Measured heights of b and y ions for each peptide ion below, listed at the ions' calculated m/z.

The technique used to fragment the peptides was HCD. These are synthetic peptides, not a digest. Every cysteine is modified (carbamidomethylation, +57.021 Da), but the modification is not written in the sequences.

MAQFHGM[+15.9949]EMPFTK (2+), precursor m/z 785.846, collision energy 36
(147.1128,51.9) y1
(203.0849,21.7) b2
(248.1605,91.8) y2
(331.1435,58.7) b3
(395.2289,18.6) y3
(474.6888,14.3) b8++
(478.2119,6.8) b4
(492.2816,100.0) y4
(547.2439,4.7) y9++
(615.2708,30.0) b5
(623.3221,23.6) y5
(672.2922,19.0) b6
(752.3647,6.0) y6
(819.3276,7.9) b7
(948.3702,47.2) b8
(956.4216,5.7) y8
(1079.4108,28.4) b9
(1093.4805,7.1) y9

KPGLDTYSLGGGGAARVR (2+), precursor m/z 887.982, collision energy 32
(175.1190,36.5) y1
(226.1550,12.3) b2
(274.1874,5.8) y2
(283.1765,3.1) b3
(396.2605,13.1) b4
(400.7279,2.7) y9++
(511.2875,35.0) b5
(612.3351,4.1) b6
(632.8415,100.0) y13++
(690.3549,10.0) y14++
(746.8970,5.1) y15++
(751.3915,3.4) b16++
(775.3985,75.7) b7
(775.4077,75.7) y16++
(800.4485,12.4) y9
(800.9257,7.8) b17++
(823.9341,87.8) y17++
(862.4305,9.1) b8
(913.5327,9.0) y10
(975.5146,3.9) b9
(1000.5646,11.0) y11
(1146.5790,7.3) b12
(1163.6279,6.6) y12
(1264.6757,30.4) y13
(1501.7758,3.2) b16
(1600.8442,3.7) b17

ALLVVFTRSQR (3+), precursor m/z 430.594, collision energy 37
(175.1190,45.2) y1
(185.1284,42.8) b2
(273.6590,2.3) y4++
(298.2125,7.6) b3
(303.1775,3.6) y2
(324.1828,4.7) y5++
(390.2096,12.8) y3
(397.7170,15.5) y6++
(447.2512,61.8) y7++
(496.7854,79.4) y8++
(553.3275,100.0) y9++
(609.8695,6.3) y10++
(647.3583,3.8) y5
(794.4268,5.4) y6
(893.4952,4.4) y7
(992.5636,1.9) y8

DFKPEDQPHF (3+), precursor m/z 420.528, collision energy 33
(166.0863,49.0) y1
(200.6026,8.9) y3++
(263.1026,7.9) b2
(303.1452,78.1) y2
(309.1501,2.8) b5++
(366.6636,1.1) b6++
(391.1976,4.1) b3
(400.1979,100.0) y3
(435.1931,27.3) y7++
(488.2504,5.0) b4
(499.2405,28.9) y8++
(528.2565,4.6) y4
(617.2930,7.4) b5
(643.2834,10.1) y5
(732.3199,6.1) b6
(772.3260,7.1) y6
(869.3788,30.0) y7

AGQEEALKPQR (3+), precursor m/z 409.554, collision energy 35
(129.0659,24.0) b2
(175.1190,17.5) y1
(200.6188,4.4) y3++
(257.1244,4.4) b3
(264.6663,7.8) y4++
(303.1775,3.6) y2
(321.2083,2.8) y5++
(356.7269,11.9) y6++
(400.2303,100.0) y3
(421.2481,11.2) y7++
(485.7694,19.5) y8++
(515.2096,2.6) b5
(528.3253,34.4) y4
(549.7988,4.4) y9++
(578.3094,25.5) y10++
(641.4093,21.2) y5
(712.4464,26.6) y6
(841.4890,17.7) y7
(970.5316,14.3) y8

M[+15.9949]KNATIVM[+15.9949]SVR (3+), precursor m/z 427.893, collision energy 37
(175.1190,89.6) y1
(231.1125,2.2) b4++
(274.1874,17.6) y2
(276.1376,35.4) b2
(281.6363,6.1) b5++
(304.1653,6.8) y5++
(338.1783,4.2) b6++
(361.2194,81.7) y3
(390.1806,18.6) b3
(461.2177,17.3) b4
(508.2548,100.0) y4
(562.2654,33.1) b5
(607.3232,51.1) y5
(675.3494,18.8) b6
(720.4073,7.7) y6

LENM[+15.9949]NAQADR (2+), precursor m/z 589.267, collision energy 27
(175.1190,21.6) y1
(243.1339,58.0) b2
(290.1459,20.5) y2
(357.1768,17.1) b3
(361.1830,41.2) y3
(468.2036,100.0) y8++
(489.2416,32.7) y4
(532.7249,22.4) y9++
(560.2787,36.6) y5
(674.3217,50.3) y6
(821.3571,22.4) y7
(935.4000,49.0) y8

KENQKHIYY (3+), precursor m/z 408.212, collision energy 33
(182.0812,100.0) y1
(345.1445,22.3) y2
(372.1878,9.6) b3
(383.2037,21.0) b6++
(439.7458,22.1) b7++
(500.2463,13.1) b4
(521.2775,4.5) b8++
(595.2875,3.4) y4
(628.3413,20.1) b5
(723.3824,3.6) y5
(765.4002,7.6) b6

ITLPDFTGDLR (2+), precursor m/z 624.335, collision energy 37
(175.1190,17.8) y1
(215.1390,23.2) b2
(288.2030,46.2) y2
(403.2299,1.7) y3
(460.2514,13.5) y4
(460.7273,20.3) y8++
(517.2693,1.8) y9++
(561.2991,21.0) y5
(708.3675,66.3) y6
(823.3945,39.5) y7
(920.4472,100.0) y8
(1033.5312,11.3) y9
(1134.5790,6.0) y10

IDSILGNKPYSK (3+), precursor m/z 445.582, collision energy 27
(147.1128,26.6) y1
(229.1183,18.4) b2
(234.1448,6.4) y2
(316.1503,20.7) b3
(453.7558,30.5) y8++
(494.2609,17.0) y4
(510.2979,9.7) y9++
(553.8138,45.9) y10++
(611.3273,100.0) y11++
(793.4203,38.6) y7
(906.5043,23.9) y8

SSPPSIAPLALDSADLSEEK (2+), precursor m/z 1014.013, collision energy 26
(147.1128,1.0) y1
(272.1241,0.8) b3
(276.1554,1.8) y2
(369.1768,1.0) b4
(405.1980,0.7) y3
(456.2089,1.1) b5
(492.2300,2.0) y4
(569.2930,7.7) b6
(605.3141,4.2) y5
(640.3301,12.6) b7
(694.3512,1.1) y13++
(720.3410,1.5) y6
(729.8698,0.9) y14++
(737.3828,0.4) b8
(791.3781,0.7) y7
(850.4669,0.6) b9
(878.4102,4.5) y8
(921.5040,1.1) b10
(926.9806,100.0) y18++
(970.4966,0.5) y19++
(993.4371,2.7) y9
(1034.5880,0.5) b11
(1106.5211,3.1) y10
(1177.5583,2.7) y11
(1290.6423,0.8) y12
(1387.6951,26.0) y13
(1458.7322,12.5) y14
(1571.8163,1.4) y15
(1658.8483,1.2) y16
(1755.9011,3.3) y17
(1852.9539,0.2) y18

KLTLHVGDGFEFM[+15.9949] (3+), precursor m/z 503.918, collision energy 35
(166.0532,100.0) y1
(242.1863,2.1) b2
(297.1921,5.2) b5++
(313.1216,24.7) y2
(343.2340,0.9) b3
(346.7263,0.9) b6++
(375.2371,0.9) b7++
(432.7505,3.0) b8++
(456.3181,2.8) b4
(461.2613,11.4) b9++
(534.7955,11.5) b10++
(593.3770,8.1) b5
(599.3168,19.3) b11++
(672.8510,1.7) b12++
(692.4454,3.8) b6
(749.4669,0.8) b7
(864.4938,1.8) b8
(921.5153,3.4) b9
(1068.5836,4.0) b10
(1197.6262,5.2) b11

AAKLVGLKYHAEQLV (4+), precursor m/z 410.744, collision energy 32
(118.0863,100.0) y1
(143.0815,25.0) b2
(231.1703,5.8) y2
(271.1765,31.3) b3
(361.2221,27.8) b10+++
(384.2605,95.0) b4
(384.9011,15.7) b11+++
(427.9153,66.5) b12+++
(470.6015,46.2) b13+++
(472.8000,2.6) b9++
(483.3289,47.2) b5
(508.2962,2.8) b14+++
(540.3504,38.1) b6
(541.3295,63.2) b10++
(576.8480,29.5) b11++
(641.3693,53.8) b12++
(653.4344,18.4) b7
(705.3986,19.9) b13++